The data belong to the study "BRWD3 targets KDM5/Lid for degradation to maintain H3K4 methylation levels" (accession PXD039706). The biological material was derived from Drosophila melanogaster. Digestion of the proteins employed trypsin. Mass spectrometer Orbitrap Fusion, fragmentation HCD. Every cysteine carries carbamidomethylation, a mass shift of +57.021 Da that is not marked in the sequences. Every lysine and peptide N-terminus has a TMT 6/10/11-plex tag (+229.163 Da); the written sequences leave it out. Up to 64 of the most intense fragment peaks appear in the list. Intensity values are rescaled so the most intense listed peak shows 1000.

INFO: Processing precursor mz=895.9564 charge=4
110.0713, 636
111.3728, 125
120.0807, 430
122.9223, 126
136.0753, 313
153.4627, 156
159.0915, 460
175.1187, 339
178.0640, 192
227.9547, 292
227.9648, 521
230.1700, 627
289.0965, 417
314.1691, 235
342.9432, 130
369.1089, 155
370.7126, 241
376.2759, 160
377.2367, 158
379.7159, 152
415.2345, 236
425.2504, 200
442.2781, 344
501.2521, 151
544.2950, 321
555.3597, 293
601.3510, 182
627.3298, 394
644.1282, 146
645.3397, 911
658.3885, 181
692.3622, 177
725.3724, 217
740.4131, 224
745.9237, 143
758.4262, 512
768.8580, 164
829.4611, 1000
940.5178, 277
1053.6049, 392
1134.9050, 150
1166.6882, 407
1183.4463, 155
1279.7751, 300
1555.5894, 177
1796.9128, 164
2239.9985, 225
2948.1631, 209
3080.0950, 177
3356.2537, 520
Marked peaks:
y1 +R: 175.1187
y4 +PAV: 442.2781
y5 +L: 555.3597
y8 +QQE: 940.5178
y9 +L: 1053.6049
y10 +L: 1166.6882
y11 +L: 1279.7751
b4: 544.2950
b5 +T: 645.3397
b6 +L: 758.4262
b7 +A: 829.4611
y4-NH3: 425.2504
b5-H2O: 627.3298
b6-H2O: 740.4131
CQ internal: 289.0965
imm(H): 110.0713
imm(F): 120.0807
imm(W): 159.0915
whole tag: 230.1700
Candidate peptides:
1. DAGATLAICQWGFDDEANHLLLQQELPAVR [90%]
Mods: only the fixed ones
Theoretical neutral mass: 3579.7983 Da
Cleavages seen: 11 of 29
Order not fixed by the main ion series: D1-A4, I8-H19, Q23-E25, P27-V29